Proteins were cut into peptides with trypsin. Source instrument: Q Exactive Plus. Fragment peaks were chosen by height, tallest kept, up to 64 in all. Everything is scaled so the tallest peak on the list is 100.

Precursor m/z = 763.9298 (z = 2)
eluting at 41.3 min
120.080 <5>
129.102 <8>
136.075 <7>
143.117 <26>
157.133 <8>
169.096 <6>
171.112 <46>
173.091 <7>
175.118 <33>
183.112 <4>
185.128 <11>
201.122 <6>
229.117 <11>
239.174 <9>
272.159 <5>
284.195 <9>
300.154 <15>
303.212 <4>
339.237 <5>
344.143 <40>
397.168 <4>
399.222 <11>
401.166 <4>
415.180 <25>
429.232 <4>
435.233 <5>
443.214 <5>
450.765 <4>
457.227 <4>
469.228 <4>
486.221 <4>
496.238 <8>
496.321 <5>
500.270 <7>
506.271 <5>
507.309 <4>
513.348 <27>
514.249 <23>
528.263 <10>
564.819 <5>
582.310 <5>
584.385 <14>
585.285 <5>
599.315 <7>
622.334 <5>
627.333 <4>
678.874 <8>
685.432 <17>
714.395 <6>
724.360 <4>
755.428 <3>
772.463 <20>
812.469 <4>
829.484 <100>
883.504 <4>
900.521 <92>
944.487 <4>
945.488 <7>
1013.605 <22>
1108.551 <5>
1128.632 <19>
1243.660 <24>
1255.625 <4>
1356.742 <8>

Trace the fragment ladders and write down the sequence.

The precursor's neutral mass is 1525.845 Da, given m/z 763.9298 and charge 2+.

y ions in order from the C-terminus, measured from water plus a proton (19.018):
y1 175.118: +156.100 = R
y2 303.212: +128.094 = K
y4 513.348: +210.136 = a gap consistent with L/I + P
y5 584.385: +71.037 = A
y6 685.432: +101.047 = T
y7 772.463: +87.031 = S
y8 829.484: +57.021 = G
y9 900.521: +71.037 = A
y10 1013.605: +113.084 = L/I
y11 1128.632: +115.027 = D
y12 1243.660: +115.028 = D
y13 1356.742: +113.082 = L/I
Last y -> MH+ (whole peptide): 170.11 = a gap consistent with A + V, or G + L/I

b ions: N-terminus first, starting mass one proton (1.007):
b2 171.112: +170.105 = a gap consistent with A + V, or G + L/I
b3 284.195: +113.083 = L/I
b4 399.222: +115.027 = D
b5 514.249: +115.027 = D
b6 627.333: +113.084 = L/I

The steps fix <170.105>LDDLAGSTA<210.136>KR, where a mass stands for residues that they leave open. Leu and Ile weigh the same, so both are written L.

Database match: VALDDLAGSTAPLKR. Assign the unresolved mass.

170.105 Da is VA, whose residues add up to 170.106.
210.136 Da is PL, whose residues add up to 210.137.
Total: 1525.846 Da calculated, 1525.845 Da from the precursor.

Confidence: near certain
Marked peaks:
  143.117 a2
  157.133 internal AL-CO
  169.096 internal AP
  171.112 b2
  173.091 internal TA
  175.118 y1
  185.128 internal AL
  201.122 internal LD-CO
  229.117 internal LD
  284.195 b3
  300.154 internal ALD
  303.212 y2
  339.237 internal PLK
  344.143 internal LDD
  399.222 b4
  415.180 internal ALDD
  450.765 y9²⁺
  457.227 internal LDDL
  496.238 b5-H2O
  496.321 y4-NH3
  507.309 y10²⁺
  513.348 y4
  514.249 b5
  564.819 y11²⁺
  584.385 y5
  622.334 y12²⁺
  627.333 b6
  678.874 y13²⁺
  685.432 y6
  714.395 y14²⁺
  772.463 y7
  829.484 y8
  900.521 y9
  1013.605 y10
  1128.632 y11
  1243.660 y12
  1356.742 y13